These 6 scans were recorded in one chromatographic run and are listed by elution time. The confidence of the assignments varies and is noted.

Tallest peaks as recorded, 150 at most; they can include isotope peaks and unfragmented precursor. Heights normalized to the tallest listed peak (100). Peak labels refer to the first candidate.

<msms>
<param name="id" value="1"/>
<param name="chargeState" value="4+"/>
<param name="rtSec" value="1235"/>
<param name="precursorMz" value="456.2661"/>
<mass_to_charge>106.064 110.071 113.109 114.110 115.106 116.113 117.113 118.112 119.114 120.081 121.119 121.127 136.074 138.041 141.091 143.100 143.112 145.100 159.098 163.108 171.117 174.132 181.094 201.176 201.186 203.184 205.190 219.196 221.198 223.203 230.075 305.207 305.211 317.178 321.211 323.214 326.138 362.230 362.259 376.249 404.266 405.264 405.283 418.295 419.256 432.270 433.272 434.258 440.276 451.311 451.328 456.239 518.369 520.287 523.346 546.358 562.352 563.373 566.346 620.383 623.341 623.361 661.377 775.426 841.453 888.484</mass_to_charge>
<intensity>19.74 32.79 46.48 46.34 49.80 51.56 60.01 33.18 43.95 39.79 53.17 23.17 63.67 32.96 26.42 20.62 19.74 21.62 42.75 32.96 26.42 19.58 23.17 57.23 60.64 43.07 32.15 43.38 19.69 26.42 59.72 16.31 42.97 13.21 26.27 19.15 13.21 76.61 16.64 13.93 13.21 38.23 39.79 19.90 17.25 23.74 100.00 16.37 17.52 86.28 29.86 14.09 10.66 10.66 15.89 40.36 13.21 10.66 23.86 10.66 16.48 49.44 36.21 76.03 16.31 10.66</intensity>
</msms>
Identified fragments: 113.109 reporter, 114.110 reporter, 115.106 reporter, 116.113 reporter, 117.113 reporter, 118.112 reporter, 119.114 reporter, 121.119 reporter, 305.211 tag ion, 362.230 b1, 405.283 a2, 419.256 y5(2+), 433.272 b2, 451.311 y1, 456.239 int. IN[Deamidated]NL, 518.369 a3, 546.358 b3, 566.346 y2, 623.361 y3, 661.377 b4, 775.426 b5, 888.484 b6
Possible sequences:
1. [iTRAQ8plex]-GAIN[Deamidated]NLPTLGDK[iTRAQ8plex] (strong, 90%)
2. [iTRAQ8plex]-GAINN[Deamidated]LPTLGDK[iTRAQ8plex] (very weak, 10%)
Calculated mass: 1821.0457 Da
Explained intensity: 47%
Bonds covered: 10 of 11
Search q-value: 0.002
Order not fixed by the main ion series: T8-L9

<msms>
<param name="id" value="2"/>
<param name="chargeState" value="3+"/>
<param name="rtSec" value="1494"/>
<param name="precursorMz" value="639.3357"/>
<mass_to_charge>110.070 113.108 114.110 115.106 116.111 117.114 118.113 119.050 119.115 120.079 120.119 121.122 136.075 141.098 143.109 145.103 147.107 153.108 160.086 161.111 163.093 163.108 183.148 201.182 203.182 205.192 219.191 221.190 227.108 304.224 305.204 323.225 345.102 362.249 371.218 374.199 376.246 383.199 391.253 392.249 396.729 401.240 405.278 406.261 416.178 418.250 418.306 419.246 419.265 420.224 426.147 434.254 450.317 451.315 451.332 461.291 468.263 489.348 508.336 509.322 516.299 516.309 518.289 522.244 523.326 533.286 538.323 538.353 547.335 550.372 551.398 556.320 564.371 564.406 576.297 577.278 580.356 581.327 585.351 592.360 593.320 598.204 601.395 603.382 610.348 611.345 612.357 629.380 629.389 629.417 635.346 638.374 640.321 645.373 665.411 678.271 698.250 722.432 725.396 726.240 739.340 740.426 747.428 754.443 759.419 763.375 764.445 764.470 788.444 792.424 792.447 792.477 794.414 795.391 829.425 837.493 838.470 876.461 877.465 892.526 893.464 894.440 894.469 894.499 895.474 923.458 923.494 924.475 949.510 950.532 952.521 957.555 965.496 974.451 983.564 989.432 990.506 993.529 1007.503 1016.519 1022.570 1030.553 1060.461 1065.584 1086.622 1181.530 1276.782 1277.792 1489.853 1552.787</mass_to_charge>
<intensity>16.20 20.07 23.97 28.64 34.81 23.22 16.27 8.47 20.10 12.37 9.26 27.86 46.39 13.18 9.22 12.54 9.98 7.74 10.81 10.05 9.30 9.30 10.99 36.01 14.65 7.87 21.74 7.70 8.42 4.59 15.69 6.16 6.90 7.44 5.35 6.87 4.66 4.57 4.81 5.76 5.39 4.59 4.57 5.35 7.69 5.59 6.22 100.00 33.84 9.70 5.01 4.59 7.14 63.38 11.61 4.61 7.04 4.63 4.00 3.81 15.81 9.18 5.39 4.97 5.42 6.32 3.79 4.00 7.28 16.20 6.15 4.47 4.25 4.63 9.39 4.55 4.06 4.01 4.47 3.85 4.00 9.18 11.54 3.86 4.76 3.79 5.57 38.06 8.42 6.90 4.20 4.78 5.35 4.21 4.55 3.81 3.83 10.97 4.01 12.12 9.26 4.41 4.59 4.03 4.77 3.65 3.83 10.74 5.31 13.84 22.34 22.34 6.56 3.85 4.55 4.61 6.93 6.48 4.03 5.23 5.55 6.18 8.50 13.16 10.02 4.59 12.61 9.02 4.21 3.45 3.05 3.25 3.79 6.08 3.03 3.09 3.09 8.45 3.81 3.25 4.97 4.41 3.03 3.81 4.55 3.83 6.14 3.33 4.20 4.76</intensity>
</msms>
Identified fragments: 113.108 reporter, 114.110 reporter, 115.106 reporter, 116.111 reporter, 117.114 reporter, 118.113 reporter, 119.115 reporter, 120.119 reporter, 121.122 reporter, 136.075 Imm-Y, 345.102 int. GN[Deamidated]GD, 391.253 a1, 419.246 y5(2+), 419.265 b1, 451.315 y1, 516.309 b2, 550.372 y2, 601.395 a3, 612.357 b3-17, 629.389 b3, 635.346 y9-18(2+), 665.411 y3, 722.432 y4, 792.447 b4, 837.493 y5, 876.461 y6-18, 877.465 y6-18 iso1, 894.469 y6, 923.494 b5, 993.529 y7, 1022.570 b6
Possible sequences:
1. [iTRAQ8plex]-NPLYMVGN[Deamidated]GDVK[iTRAQ8plex] (strong, 95%)
Calculated mass: 1915.0335 Da
Explained intensity: 41%
Bonds covered: 11 of 11
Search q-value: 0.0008
Order not fixed by the main ion series: none

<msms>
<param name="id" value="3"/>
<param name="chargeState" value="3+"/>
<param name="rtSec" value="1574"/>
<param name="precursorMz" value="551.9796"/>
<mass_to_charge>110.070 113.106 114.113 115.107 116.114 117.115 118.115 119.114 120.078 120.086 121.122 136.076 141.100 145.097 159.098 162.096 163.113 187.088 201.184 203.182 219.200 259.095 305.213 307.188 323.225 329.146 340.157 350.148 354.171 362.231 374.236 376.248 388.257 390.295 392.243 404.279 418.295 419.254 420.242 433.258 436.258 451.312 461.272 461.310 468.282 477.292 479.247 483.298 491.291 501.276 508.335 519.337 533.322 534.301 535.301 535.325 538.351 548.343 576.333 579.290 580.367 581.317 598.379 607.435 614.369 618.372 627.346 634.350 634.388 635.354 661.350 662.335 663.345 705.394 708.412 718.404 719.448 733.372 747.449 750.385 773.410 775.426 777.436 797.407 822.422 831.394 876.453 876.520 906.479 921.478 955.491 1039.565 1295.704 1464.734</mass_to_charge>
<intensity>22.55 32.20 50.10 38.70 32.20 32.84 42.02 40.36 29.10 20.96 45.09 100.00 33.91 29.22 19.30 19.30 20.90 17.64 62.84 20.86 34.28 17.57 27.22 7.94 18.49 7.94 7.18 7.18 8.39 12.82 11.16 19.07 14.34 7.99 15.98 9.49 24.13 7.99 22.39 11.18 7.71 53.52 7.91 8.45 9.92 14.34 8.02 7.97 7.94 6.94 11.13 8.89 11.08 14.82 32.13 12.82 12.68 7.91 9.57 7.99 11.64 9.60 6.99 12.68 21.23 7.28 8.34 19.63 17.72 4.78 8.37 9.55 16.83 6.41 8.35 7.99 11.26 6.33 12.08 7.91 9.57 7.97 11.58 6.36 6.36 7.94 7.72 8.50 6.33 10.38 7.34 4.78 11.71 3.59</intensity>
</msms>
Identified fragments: 113.106 reporter, 114.113 reporter, 115.107 reporter, 116.114 reporter, 117.115 reporter, 118.115 reporter, 119.114 reporter, 121.122 reporter, 136.076 Imm-Y, 305.213 tag ion, 451.312 y1, 501.276 y5-18(2+), 535.301 b2, 614.369 y2, 634.350 b3, 635.354 b3 iso1, 719.448 a4, 747.449 b4, 777.436 y3, 906.479 y4, 1039.565 b6
Possible sequences:
1. [iTRAQ8plex]-TEVLEYYK[iTRAQ8plex] via the M+1 peak (very strong, 99%)
Calculated mass: 1651.9282 Da
Explained intensity: 39%
Bonds covered: 6 of 7
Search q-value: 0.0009
Order not fixed by the main ion series: T1-E2

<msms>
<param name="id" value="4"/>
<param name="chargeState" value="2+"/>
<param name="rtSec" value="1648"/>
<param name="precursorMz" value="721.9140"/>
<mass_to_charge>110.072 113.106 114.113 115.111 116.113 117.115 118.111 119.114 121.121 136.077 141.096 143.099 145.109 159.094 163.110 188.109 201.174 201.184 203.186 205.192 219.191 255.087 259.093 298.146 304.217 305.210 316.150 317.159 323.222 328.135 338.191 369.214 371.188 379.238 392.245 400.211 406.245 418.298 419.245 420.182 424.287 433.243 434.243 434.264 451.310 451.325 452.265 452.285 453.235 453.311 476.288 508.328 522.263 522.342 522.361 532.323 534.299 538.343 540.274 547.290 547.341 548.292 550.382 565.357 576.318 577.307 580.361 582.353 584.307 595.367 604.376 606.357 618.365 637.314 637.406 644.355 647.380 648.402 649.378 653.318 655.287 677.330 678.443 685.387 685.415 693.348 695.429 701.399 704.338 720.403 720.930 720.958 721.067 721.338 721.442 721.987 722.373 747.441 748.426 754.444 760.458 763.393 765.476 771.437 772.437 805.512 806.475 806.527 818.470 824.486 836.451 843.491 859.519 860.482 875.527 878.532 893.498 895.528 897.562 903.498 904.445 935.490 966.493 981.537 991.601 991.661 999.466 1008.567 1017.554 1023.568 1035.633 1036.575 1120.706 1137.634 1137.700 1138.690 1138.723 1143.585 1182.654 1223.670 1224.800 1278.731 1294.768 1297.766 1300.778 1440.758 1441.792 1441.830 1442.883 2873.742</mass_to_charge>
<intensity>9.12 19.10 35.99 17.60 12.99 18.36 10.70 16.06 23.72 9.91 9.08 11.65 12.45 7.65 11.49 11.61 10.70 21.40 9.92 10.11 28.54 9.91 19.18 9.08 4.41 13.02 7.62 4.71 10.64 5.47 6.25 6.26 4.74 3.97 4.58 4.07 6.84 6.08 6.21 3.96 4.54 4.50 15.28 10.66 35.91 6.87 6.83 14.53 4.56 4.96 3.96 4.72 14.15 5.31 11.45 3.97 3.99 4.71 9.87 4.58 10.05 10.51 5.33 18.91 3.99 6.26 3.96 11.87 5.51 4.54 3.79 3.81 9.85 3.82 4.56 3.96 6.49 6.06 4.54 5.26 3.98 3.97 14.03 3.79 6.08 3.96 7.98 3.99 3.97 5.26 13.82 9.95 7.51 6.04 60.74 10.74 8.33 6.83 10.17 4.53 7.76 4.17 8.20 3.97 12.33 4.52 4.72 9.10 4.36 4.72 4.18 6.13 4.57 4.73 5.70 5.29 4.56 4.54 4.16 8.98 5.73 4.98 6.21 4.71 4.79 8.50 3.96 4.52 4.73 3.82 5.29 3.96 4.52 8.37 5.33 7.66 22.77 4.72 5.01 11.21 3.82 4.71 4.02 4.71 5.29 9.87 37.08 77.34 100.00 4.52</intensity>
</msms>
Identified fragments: 113.106 reporter, 114.113 reporter, 115.111 reporter, 116.113 reporter, 117.115 reporter, 118.111 reporter, 119.114 reporter, 121.121 reporter, 305.210 tag ion, 406.245 a1, 434.264 b1, 451.325 y1, 547.341 b2, 582.353 y2, 618.365 b3, 678.443 y3-17, 695.429 y3, 721.442 precursor(2+), 747.441 b4, 806.475 y4-18, 824.486 y4, 860.482 b5, 878.532 y5-17, 895.528 y5, 991.601 y6-17
Possible sequences:
1. [iTRAQ8plex]-ELAELMK[iTRAQ8plex] via the M+1 peak (strong, 90%)
Calculated mass: 1440.8472 Da
Explained intensity: 23%
Bonds covered: 6 of 6
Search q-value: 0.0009
Order not fixed by the main ion series: none

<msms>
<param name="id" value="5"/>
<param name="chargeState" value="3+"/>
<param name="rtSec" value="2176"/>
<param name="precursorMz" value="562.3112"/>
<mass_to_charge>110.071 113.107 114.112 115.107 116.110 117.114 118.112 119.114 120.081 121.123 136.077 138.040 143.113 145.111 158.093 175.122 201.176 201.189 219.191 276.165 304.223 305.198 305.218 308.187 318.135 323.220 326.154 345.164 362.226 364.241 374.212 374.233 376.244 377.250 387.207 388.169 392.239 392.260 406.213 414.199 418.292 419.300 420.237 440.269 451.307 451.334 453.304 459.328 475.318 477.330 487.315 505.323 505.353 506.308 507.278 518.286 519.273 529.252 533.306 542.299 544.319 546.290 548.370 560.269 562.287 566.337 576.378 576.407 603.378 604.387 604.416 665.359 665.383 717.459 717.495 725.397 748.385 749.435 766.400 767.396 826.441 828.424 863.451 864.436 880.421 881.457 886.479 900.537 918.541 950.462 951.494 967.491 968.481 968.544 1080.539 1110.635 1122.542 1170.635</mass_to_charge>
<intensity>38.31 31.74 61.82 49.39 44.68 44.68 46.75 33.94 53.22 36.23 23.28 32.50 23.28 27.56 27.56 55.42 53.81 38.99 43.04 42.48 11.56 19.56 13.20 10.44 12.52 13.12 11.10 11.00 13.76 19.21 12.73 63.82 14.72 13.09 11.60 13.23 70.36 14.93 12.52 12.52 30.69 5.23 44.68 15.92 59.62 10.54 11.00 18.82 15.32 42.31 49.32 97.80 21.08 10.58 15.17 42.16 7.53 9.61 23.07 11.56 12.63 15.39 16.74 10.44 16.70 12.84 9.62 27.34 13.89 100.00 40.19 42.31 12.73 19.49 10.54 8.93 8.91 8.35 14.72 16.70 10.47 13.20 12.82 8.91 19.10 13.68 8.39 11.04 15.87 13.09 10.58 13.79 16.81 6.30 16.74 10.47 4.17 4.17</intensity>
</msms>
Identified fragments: 113.107 reporter, 114.112 reporter, 115.107 reporter, 116.110 reporter, 117.114 reporter, 118.112 reporter, 119.114 reporter, 121.123 reporter, 158.093 y1-17, 175.122 y1, 276.165 y2, 364.241 a1, 387.207 y3-18, 388.169 y3-17, 392.239 b1, 477.330 a2, 487.315 b2-18, 505.323 b2, 518.286 y4, 576.407 a3, 604.387 b3, 665.359 y5, 717.495 b4, 748.385 y6-18, 766.400 y6, 767.396 y6 iso1, 880.421 y7, 900.537 b6-18, 918.541 b6, 950.462 y8-17, 967.491 y8, 968.481 y8 iso1, 1080.539 y9
Possible sequences:
1. [iTRAQ8plex]-SLVLSNTFLETR via the M+1 peak (very strong, 99%)
Calculated mass: 1682.9510 Da
Explained intensity: 49%
Bonds covered: 10 of 11
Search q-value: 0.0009
Order not fixed by the main ion series: L9-E10

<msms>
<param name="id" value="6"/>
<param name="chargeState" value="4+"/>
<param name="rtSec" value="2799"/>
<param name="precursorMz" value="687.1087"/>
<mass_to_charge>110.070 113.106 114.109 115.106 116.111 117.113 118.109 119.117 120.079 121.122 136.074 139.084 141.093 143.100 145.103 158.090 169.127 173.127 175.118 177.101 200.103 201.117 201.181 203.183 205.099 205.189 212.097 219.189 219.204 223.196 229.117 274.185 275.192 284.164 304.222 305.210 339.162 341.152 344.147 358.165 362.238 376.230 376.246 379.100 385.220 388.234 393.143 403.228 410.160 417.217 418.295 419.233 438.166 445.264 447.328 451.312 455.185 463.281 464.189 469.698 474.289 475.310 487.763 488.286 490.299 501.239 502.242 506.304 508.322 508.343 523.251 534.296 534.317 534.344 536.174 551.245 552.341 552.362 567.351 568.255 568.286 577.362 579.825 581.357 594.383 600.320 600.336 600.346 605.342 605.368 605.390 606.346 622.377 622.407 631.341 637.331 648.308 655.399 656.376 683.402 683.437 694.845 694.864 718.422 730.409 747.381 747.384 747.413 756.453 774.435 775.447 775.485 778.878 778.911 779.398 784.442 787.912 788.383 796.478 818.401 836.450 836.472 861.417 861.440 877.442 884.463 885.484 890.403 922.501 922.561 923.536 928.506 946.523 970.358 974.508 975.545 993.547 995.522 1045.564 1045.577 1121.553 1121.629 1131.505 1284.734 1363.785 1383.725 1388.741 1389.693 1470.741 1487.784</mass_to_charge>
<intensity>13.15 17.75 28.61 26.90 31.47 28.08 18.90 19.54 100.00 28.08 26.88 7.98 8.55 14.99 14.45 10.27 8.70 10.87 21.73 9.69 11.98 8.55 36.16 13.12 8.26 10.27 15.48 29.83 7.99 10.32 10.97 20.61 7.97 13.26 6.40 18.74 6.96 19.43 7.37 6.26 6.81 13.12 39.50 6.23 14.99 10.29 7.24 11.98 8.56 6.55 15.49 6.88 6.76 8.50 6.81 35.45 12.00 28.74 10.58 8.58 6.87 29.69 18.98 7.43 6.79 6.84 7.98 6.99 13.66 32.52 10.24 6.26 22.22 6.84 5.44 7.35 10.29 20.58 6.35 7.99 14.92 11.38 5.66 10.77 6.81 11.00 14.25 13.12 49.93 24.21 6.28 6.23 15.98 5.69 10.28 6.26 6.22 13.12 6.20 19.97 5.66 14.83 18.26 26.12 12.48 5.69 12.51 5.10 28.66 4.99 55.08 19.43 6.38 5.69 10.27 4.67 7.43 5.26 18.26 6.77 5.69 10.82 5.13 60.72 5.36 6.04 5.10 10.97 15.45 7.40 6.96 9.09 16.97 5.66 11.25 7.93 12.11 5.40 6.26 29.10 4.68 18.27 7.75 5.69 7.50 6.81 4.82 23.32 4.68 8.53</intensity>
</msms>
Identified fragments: 110.070 Imm-H, 113.106 reporter, 114.109 reporter, 115.106 reporter, 116.111 reporter, 117.113 reporter, 118.109 reporter, 119.117 reporter, 121.122 reporter, 305.210 tag ion, 344.147 int. LDD, 376.246 b1, 445.264 b2-18, 451.312 y1, 463.281 b2, 487.763 b6(2+), 508.343 y2, 577.362 y8-17(2+), 579.825 b8(2+), 600.336 b3, 637.331 b9(2+), 655.399 y3, 694.864 b10(2+), 747.384 b4, 756.453 y4, 778.911 b12-18(2+), 779.398 b12-17(2+), 787.912 b12(2+), 861.440 b5, 877.442 y14-17(2+), 946.523 a6, 974.508 b6, 1045.577 b7, 1388.741 b10, 1470.741 b11-17, 1487.784 b11
Possible sequences:
1. [iTRAQ8plex]-ASHFNIALDDVSITSLTFGK[iTRAQ8plex] via the M+1 peak (moderate, 80%)

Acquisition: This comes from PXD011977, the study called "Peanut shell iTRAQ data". Organism(s): Arachis hypogaea. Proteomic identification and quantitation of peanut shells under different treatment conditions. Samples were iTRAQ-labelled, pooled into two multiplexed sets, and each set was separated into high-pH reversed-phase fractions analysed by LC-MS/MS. The protease here was trypsin. Acquisition was done on TripleTOF 5600.